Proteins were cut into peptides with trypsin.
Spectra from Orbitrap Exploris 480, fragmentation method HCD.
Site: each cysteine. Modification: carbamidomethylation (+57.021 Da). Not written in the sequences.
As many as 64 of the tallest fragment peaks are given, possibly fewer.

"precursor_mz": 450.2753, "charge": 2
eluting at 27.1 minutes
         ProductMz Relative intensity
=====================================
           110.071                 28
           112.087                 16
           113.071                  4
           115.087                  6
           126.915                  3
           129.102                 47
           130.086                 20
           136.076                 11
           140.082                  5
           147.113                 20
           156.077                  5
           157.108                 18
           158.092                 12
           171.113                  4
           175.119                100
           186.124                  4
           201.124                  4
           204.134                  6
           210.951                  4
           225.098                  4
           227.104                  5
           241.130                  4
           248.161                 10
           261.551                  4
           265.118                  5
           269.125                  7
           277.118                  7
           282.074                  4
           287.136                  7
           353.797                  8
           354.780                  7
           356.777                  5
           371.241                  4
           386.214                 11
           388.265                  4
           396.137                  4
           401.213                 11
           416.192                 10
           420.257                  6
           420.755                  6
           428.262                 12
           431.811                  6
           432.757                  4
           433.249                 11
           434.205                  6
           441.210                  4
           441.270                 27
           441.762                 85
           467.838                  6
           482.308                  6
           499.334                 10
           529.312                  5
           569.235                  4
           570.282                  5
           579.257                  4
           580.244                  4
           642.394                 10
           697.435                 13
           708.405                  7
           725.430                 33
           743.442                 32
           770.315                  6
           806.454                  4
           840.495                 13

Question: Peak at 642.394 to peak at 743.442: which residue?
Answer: The peaks are 101.048 apart, matching threonine (T) with residue mass 101.048.

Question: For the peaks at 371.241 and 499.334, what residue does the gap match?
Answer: Spacing 128.093 -> lysine (K), residue mass 128.095.

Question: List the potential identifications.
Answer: RTLKPER
Certainty: 0.99

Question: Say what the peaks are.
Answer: y1 +R = 175.119, y3 +PE = 401.213, y4 +K = 529.312, y5 +L = 642.394, y6 +T = 743.442, b3 +RTL = 371.241, b4 +K = 499.334, b6 +PE = 725.430, y1-H2O = 157.108, y1-NH3 = 158.092, y2-NH3 = 287.136, b2-NH3 = 241.130, b4-NH3 = 482.308, b6-NH3 = 708.405, a6 = 697.435, parent-H2O++ = 441.270, parent-NH3++ = 441.762, PE internal = 227.104, Imm-R-NH3 = 112.087

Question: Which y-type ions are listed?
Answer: y1, y3, y4, y5 and y6.

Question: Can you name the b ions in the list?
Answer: b3, b4 and b6.

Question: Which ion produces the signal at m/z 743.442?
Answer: mz=743.442; ion=y6; description=the last 6 residues (TLKPER), charge 1+